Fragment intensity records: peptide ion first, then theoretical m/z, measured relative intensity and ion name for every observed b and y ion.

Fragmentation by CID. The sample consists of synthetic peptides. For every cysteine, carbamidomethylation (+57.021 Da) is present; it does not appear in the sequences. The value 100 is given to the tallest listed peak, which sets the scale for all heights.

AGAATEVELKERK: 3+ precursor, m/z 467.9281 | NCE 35
147.113(1) = y1+
152.111(1) = y2++
200.103(13) = b3+
216.632(1) = y3++
271.140(9) = b4+
280.679(1) = y4++
303.214(2) = y2+
337.221(9) = y5++
372.188(4) = b5+
401.743(4) = y6++
432.257(2) = y3+
451.277(6) = y7++
485.764(1) = b10++
501.230(1) = b6+
515.798(28) = y8++
550.285(1) = b11++
560.352(1) = y4+
600.299(1) = b7+
601.841(100) = y10++
628.336(22) = b12++
637.359(97) = y11++
665.870(71) = y12++
673.436(1) = y5+
729.341(1) = b8+
802.478(1) = y6+
842.425(1) = b9+
901.547(1) = y7+
970.520(1) = b10+
1099.563(1) = b11+

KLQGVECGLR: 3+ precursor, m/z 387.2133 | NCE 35
173.116(1) = y3++
175.119(17) = y1+
185.626(1) = b3++
214.137(1) = b4++
242.186(10) = b2+
253.131(45) = y4++
263.671(41) = b5++
288.203(10) = y2+
317.652(76) = y5++
328.192(56) = b6++
345.224(71) = y3+
367.187(5) = y6++
370.245(39) = b3+
395.697(29) = y7++
408.208(51) = b7++
427.266(30) = b4+
436.718(6) = b8++
459.727(23) = y8++
493.260(7) = b9++
505.255(100) = y4+
516.269(7) = y9++
526.335(77) = b5+
634.298(48) = y5+
655.377(20) = b6+
733.366(1) = y6+
790.388(1) = y7+
815.408(1) = b7+
872.429(1) = b8+

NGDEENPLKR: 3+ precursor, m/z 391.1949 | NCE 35
152.111(1) = y2++
172.072(14) = b2+
175.119(5) = y1+
208.653(1) = y3++
257.179(25) = y4++
287.099(8) = b3+
303.214(2) = y2+
314.200(53) = y5++
378.722(59) = y6++
416.141(5) = b4+
416.298(5) = y3+
443.243(100) = y7++
499.233(2) = b9++
500.757(94) = y8++
513.351(5) = y4+
529.267(77) = y9++
545.184(2) = b5+
627.394(1) = y5+
659.227(1) = b6+
756.279(1) = b7+
756.436(1) = y6+
869.364(1) = b8+

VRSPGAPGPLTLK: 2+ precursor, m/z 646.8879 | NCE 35
256.177(10) = b2+
260.197(10) = y2+
333.190(1) = b7++
343.209(12) = b3+
361.245(16) = y3+
363.231(1) = y7++
398.750(1) = y8++
410.227(4) = b9++
427.261(1) = y9++
440.262(2) = b4+
474.329(3) = y4+
475.787(2) = y10++
497.283(7) = b5+
517.293(29) = b11++
519.303(4) = y11++
568.320(100) = b6+
571.381(15) = y5+
573.835(8) = b12++
597.354(7) = y12++
628.403(14) = y6+
665.373(4) = b7+
722.394(25) = b8+
725.456(69) = y7+
796.493(4) = y8+
819.447(2) = b9+
853.514(4) = y9+
932.531(38) = b10+
950.567(27) = y10+
1033.579(28) = b11+
1037.599(23) = y11+
1146.663(35) = b12+
1193.700(1) = y12+

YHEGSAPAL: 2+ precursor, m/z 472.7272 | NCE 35
203.139(5) = y2+
244.100(1) = b4++
300.192(88) = y3+
301.130(15) = b2+
323.135(1) = b6++
371.229(27) = y4+
371.661(27) = b7++
391.196(1) = y8++
407.180(56) = b8++
430.172(2) = b3+
458.261(3) = y5+
487.194(1) = b4+
515.282(1) = y6+
574.226(7) = b5+
644.325(6) = y7+
645.263(100) = b6+
742.315(7) = b7+
781.384(1) = y8+
813.353(66) = b8+

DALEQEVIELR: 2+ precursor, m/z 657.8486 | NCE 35
187.071(2) = b2+
288.203(33) = y2+
300.155(18) = b3+
315.203(1) = y5++
417.246(100) = y3+
429.198(22) = b4+
443.753(4) = y7++
508.275(5) = y8++
530.330(82) = y4+
557.257(16) = b5+
564.817(62) = y9++
600.335(4) = y10++
629.398(42) = y5+
686.299(23) = b6+
758.441(49) = y6+
785.368(54) = b7+
886.499(76) = y7+
898.452(65) = b8+
1015.542(53) = y8+
1027.494(28) = b9+
1128.626(4) = y9+
1140.578(25) = b10+

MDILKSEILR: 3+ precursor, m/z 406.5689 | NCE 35
144.605(1) = y2++
175.119(14) = y1+
201.147(43) = y3++
247.075(100) = b2+
288.203(20) = y2+
301.173(2) = b5++
309.184(15) = y5++
344.689(3) = b6++
360.159(27) = b3+
373.232(45) = y6++
401.287(9) = y3+
429.774(3) = y7++
465.752(4) = b8++
473.243(8) = b4+
486.316(4) = y8++
522.294(1) = b9++
530.330(8) = y4+
543.830(23) = y9++
601.338(6) = b5+
617.362(29) = y5+
688.370(1) = b6+
745.457(9) = y6+
817.412(2) = b7+
858.541(2) = y7+
930.496(1) = b8+

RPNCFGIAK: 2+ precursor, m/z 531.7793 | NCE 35
218.150(23) = y2+
254.161(4) = b2+
331.234(3) = y3+
338.155(1) = b5++
348.181(1) = y6++
366.666(10) = b6++
368.204(2) = b3+
388.255(5) = y4+
405.202(1) = y7++
423.208(12) = b7++
453.729(3) = y8++
458.727(12) = b8++
528.235(1) = b4+
535.324(1) = y5+
675.303(9) = b5+
695.354(2) = y6+
732.325(38) = b6+
809.397(4) = y7+
845.409(100) = b7+
906.450(10) = y8+
916.446(89) = b8+

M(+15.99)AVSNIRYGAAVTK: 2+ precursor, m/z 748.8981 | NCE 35
219.080(3) = b2+
248.160(29) = y2+
318.148(19) = b3+
347.229(17) = y3+
355.198(2) = y7++
405.180(3) = b4+
418.266(14) = y4+
433.248(1) = y8++
476.239(3) = b8++
489.303(7) = y5+
504.750(8) = b9++
519.223(7) = b5+
540.269(33) = b10++
546.325(16) = y6+
575.787(66) = b11++
590.328(14) = y11++
625.322(17) = b12++
632.307(13) = b6+
639.862(32) = y12++
675.845(25) = b13++
709.388(34) = y7+
788.408(19) = b7+
865.489(28) = y8+
951.472(9) = b8+
978.573(14) = y9+
1008.493(8) = b9+
1079.530(21) = b10+
1092.616(15) = y10+
1150.567(40) = b11+
1179.648(44) = y11+
1249.636(100) = b12+
1278.716(12) = y12+
1349.754(3) = y13+
1350.683(27) = b13+

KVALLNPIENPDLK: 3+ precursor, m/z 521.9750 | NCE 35
147.113(1) = y1+
228.171(1) = b2+
236.642(1) = y4++
260.197(5) = y2+
263.192(1) = b5++
293.663(1) = y5++
299.208(2) = b3+
320.213(6) = b6++
358.185(3) = y6++
368.739(25) = b7++
375.224(1) = y3+
412.292(12) = b4+
414.727(1) = y7++
425.281(45) = b8++
463.253(69) = y8++
472.277(6) = y4+
489.803(16) = b9++
525.376(4) = b5+
546.824(3) = b10++
576.817(1) = y10++
586.320(16) = y5+
595.351(1) = b11++
633.359(1) = y11++
639.419(45) = b6+
652.864(4) = b12++
668.877(2) = y12++
709.406(4) = b13++
715.362(100) = y6+
718.411(2) = y13++
736.472(3) = b7+
828.446(4) = y7+
849.556(2) = b8+
925.499(7) = y8+
978.598(1) = b9+
1039.542(1) = y9+
1092.641(1) = b10+
1304.721(1) = b12+

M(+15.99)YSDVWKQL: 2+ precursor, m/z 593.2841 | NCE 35
260.160(21) = y2+
311.106(18) = b2+
337.205(1) = y5++
388.255(47) = y3+
398.138(5) = b3+
438.235(2) = y7++
463.707(5) = b7++
513.165(18) = b4+
527.737(100) = b8++
574.335(36) = y4+
612.233(28) = b5+
673.403(8) = y5+
788.430(10) = y6+
798.313(41) = b6+
875.462(30) = y7+
926.408(52) = b7+
1038.526(4) = y8+
1054.466(12) = b8+

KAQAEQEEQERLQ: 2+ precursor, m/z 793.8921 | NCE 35
260.160(2) = y2+
328.198(5) = b3+
393.193(1) = b7++
399.235(10) = b4+
416.262(29) = y3+
466.228(1) = y7++
521.744(2) = b9++
528.278(20) = b5+
530.257(1) = y8++
545.304(26) = y4+
586.265(3) = b10++
630.297(1) = y10++
656.336(25) = b6+
664.315(77) = b11++
673.363(44) = y5+
694.326(6) = y11++
720.857(100) = b12++
729.845(23) = y12++
785.379(52) = b7+
802.405(41) = y6+
914.421(25) = b8+
931.448(55) = y7+
1042.480(38) = b9+
1059.506(59) = y8+
1171.523(24) = b10+
1188.549(46) = y9+
1259.586(57) = y10+
1327.624(3) = b11+
1387.645(16) = y11+
1440.708(5) = b12+
1458.682(27) = y12+